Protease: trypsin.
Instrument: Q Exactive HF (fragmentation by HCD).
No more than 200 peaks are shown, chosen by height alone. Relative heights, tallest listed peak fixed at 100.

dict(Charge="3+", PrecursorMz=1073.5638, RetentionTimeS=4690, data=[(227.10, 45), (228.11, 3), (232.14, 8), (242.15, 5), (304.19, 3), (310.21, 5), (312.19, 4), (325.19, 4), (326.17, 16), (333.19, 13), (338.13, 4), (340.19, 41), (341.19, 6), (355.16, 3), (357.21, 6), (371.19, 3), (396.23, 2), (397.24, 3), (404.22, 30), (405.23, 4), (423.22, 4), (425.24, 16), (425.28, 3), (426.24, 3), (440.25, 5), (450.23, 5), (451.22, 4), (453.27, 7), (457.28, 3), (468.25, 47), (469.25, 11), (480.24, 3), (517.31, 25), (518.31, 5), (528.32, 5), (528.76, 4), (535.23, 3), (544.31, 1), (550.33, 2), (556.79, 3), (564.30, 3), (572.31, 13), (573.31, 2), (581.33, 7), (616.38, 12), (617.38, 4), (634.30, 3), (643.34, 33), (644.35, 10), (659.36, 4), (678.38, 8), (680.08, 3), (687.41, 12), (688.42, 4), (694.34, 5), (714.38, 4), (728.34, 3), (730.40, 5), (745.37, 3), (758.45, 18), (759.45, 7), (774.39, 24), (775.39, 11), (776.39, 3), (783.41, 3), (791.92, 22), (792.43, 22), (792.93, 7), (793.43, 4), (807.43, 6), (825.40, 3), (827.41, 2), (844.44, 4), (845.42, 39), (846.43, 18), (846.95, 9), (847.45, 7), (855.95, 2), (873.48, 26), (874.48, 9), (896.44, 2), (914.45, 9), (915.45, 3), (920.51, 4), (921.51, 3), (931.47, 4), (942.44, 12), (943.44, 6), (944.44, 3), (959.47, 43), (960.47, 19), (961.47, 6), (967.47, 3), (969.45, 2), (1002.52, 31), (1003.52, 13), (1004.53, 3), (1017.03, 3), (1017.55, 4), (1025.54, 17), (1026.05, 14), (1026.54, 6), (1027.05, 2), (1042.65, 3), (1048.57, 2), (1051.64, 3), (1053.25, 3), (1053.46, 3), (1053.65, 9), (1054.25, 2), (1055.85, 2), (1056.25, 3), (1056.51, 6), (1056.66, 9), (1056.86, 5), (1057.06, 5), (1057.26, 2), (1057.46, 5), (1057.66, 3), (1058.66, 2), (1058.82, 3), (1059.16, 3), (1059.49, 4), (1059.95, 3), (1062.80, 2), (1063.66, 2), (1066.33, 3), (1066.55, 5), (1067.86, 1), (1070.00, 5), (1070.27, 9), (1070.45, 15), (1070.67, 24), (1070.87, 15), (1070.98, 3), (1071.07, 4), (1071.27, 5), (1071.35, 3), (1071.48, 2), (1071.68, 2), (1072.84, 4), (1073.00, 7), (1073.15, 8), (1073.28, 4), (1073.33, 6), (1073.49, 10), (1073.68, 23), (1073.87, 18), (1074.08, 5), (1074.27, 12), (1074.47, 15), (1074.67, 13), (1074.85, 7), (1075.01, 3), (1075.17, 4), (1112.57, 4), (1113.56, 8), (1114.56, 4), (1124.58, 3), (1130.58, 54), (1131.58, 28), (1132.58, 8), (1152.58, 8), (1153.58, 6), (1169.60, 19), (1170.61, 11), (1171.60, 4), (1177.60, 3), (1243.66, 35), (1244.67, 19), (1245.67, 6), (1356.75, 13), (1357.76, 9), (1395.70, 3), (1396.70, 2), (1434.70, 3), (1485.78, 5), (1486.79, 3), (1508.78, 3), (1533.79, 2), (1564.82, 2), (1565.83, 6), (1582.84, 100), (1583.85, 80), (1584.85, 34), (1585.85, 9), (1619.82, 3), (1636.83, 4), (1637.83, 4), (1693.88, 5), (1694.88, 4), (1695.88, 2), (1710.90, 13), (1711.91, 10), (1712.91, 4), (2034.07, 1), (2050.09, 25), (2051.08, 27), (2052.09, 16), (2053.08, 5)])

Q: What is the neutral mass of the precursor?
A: The neutral mass is 3217.670 Da, from (m/z − 1.00728) × 3.

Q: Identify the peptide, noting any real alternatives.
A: DPIVFAMANPIPEIQPELIQEDAAVIATGR 98%

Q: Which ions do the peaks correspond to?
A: 232.14 -> y2 | 333.19 -> y3 | 404.22 -> y4 | 517.31 -> y5 | 616.38 -> y6 | 687.41 -> y7 | 758.45 -> y8 | 873.48 -> y9 | 1002.52 -> y10 | 1130.58 -> y11 | 1243.66 -> y12 | 1356.75 -> y13 | 1485.78 -> y14 | 1582.84 -> y15 | 791.92 -> y15++ | 1710.90 -> y16 | 855.95 -> y16++ | 2050.09 -> y19 | 1025.54 -> y19++ | 326.17 -> b3 | 425.24 -> b4 | 572.31 -> b5 | 643.34 -> b6 | 774.39 -> b7 | 845.42 -> b8 | 959.47 -> b9 | 1056.51 -> b10 | 1169.60 -> b11 | 1395.70 -> b13 | 1508.78 -> b14 | 1636.83 -> b15 | 1112.57 -> y11-H2O | 1113.56 -> y11-NH3 | 556.79 -> y11-H2O++ | 1564.82 -> y15-H2O | 1565.83 -> y15-NH3 | 783.41 -> y15-NH3++ | 1693.88 -> y16-NH3 | 846.95 -> y16-H2O++ | 1017.03 -> y19-NH3++ | 827.41 -> b8-H2O | 942.44 -> b9-NH3 | 1152.58 -> b11-NH3 | 1619.82 -> b15-NH3 | 397.24 -> a4 | 544.31 -> a5 | 931.47 -> a9 | 227.10 -> internal PE | 242.15 -> internal IQ | 310.21 -> internal PIV | 325.19 -> internal NPI | 340.19 -> internal IPE | 355.16 -> internal QPE | 371.19 -> internal EIQ | 396.23 -> internal ANPI | 453.27 -> internal IPEI | 457.28 -> internal PIVF | 468.25 -> internal PEIQ | 528.32 -> internal PIVFA | 550.33 -> internal PIPEI | 581.33 -> internal PELIQ | 659.36 -> internal PIVFAM | 678.38 -> internal PIPEIQ | 694.34 -> internal PEIQPE | 228.11 -> internal PE isotope | 341.19 -> internal IPE isotope | 405.23 -> y4 isotope | 426.24 -> b4 isotope | 469.25 -> internal PEIQ isotope | 518.31 -> y5 isotope | 573.31 -> b5 isotope | 617.38 -> y6 isotope | 644.35 -> b6 isotope | 688.42 -> y7 isotope | 759.45 -> y8 isotope | 775.39 -> b7 isotope | 776.39 -> b7 2nd isotope | 792.43 -> y15++ isotope | 792.93 -> y15++ 2nd isotope | 793.43 -> y15++ 3rd isotope | 846.43 -> b8 isotope | 847.45 -> y16-H2O++ isotope | 874.48 -> y9 isotope | 943.44 -> b9-NH3 isotope | 944.44 -> b9-NH3 2nd isotope | 960.47 -> b9 isotope | 961.47 -> b9 2nd isotope | 1003.52 -> y10 isotope | 1004.53 -> y10 2nd isotope | 1026.05 -> y19++ isotope | 1026.54 -> y19++ 2nd isotope | 1027.05 -> y19++ 3rd isotope | 1114.56 -> y11-NH3 isotope | 1131.58 -> y11 isotope | 1132.58 -> y11 2nd isotope | 1153.58 -> b11-NH3 isotope | 1170.61 -> b11 isotope | 1244.67 -> y12 isotope | 1245.67 -> y12 2nd isotope | 1357.76 -> y13 isotope | 1396.70 -> b13 isotope | 1486.79 -> y14 isotope | 1583.85 -> y15 isotope | 1584.85 -> y15 2nd isotope | 1585.85 -> y15 3rd isotope | 1637.83 -> b15 isotope | 1694.88 -> y16-NH3 isotope | 1695.88 -> y16-NH3 2nd isotope | 1711.91 -> y16 isotope | 1712.91 -> y16 2nd isotope | 2051.08 -> y19 isotope | 2052.09 -> y19 2nd isotope | 2053.08 -> y19 3rd isotope

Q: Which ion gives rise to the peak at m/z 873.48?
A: The m/z 873.48 peak is y9, meaning the last 9 residues (DAAVIATGR), charge 1+.

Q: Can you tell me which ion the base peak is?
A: m/z: 1582.84 | Ion: y15 | Description: the last 15 residues (PELIQEDAAVIATGR), charge 1+

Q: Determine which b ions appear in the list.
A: b3, b4, b5, b6, b7, b8, b9, b10, b11, b13, b14 and b15.

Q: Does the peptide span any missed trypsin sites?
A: None present.